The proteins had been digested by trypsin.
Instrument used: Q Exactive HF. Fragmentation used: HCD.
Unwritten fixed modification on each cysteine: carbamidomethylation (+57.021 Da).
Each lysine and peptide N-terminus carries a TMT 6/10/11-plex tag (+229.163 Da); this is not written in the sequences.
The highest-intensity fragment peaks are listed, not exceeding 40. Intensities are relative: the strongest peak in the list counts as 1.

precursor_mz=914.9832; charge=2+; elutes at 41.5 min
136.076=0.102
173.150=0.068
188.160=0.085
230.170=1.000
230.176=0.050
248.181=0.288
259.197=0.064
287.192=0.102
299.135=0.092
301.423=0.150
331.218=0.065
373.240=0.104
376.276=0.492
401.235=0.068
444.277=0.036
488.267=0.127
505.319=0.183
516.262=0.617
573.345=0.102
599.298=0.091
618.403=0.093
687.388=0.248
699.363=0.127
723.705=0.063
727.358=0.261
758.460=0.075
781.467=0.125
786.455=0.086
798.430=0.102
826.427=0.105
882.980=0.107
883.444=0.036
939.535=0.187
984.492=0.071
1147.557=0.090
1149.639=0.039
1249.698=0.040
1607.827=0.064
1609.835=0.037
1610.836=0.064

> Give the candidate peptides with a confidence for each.
GNDM[Oxidation]QVGTYIEK
Confidence: secure, 99%
Other contenders: -

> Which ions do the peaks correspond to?
imm Y 136.076, tag ion 230.170, a1 259.197, b1 287.192, a2 373.240, y1 376.276, b2 401.235, a3 488.267, y2 505.319, b3 516.262, b4-CH4SO 599.298, y3 618.403, b5-CH4SO 727.358, y4 781.467, b6-CH4SO 826.427, prec-CH4SO²⁺ 882.980, b7-CH4SO 883.444, y6 939.535, b8-CH4SO 984.492, b9-CH4SO 1147.557, y8-NH3 1149.639, y9-CH4SO 1249.698

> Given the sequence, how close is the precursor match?
m/z (calc) = 914.9794; error = +4.2 ppm.